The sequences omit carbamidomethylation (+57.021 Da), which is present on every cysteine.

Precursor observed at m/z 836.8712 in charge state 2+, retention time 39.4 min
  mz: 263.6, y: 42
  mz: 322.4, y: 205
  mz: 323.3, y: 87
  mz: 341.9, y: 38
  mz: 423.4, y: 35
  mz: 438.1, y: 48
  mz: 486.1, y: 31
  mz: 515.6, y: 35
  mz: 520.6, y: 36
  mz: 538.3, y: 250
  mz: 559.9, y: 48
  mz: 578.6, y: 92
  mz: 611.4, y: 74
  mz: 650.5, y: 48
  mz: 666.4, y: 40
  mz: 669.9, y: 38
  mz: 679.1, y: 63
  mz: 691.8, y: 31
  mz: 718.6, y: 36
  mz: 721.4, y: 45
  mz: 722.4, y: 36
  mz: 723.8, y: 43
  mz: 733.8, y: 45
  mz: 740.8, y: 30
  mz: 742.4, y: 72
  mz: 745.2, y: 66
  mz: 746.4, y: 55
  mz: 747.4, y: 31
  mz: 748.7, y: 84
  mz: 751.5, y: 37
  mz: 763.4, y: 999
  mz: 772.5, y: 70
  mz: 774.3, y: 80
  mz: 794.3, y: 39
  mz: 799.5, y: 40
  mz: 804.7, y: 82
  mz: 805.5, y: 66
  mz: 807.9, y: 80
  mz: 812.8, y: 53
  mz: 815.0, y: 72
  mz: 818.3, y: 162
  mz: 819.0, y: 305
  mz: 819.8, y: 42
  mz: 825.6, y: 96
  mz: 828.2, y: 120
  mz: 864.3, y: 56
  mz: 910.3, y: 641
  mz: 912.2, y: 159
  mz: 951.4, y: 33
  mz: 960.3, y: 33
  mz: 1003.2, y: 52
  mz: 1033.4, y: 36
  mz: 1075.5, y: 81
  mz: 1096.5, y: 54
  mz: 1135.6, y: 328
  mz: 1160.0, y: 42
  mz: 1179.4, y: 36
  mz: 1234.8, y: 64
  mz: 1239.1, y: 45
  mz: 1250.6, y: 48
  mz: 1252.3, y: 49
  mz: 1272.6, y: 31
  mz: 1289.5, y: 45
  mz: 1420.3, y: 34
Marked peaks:
b4: 538.3
y6: 666.4
y7: 763.4
prec-H2O^2+: 828.2
b7 or y8: 910.3
y10: 1135.6
y11: 1250.6
Ranked matches:
- CFDDPQFPSTIM[Oxidation]AK (confidence 0.55)

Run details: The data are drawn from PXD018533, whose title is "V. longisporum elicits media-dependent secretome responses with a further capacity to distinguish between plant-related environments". Material from Verticillium longisporum was analysed. Sample conditions: strain: Vl43; material: culture supernatant (exoproteome); medium: simulated xylem medium; time: 4 days in test medium after 4 days pre-culture. Digestion of the proteins employed trypsin. The peptide ions were fragmented by CID; the mass spectrometer was LTQ Orbitrap Velos. Low-resolution MS/MS; allow 0.5 m/z on fragment masses.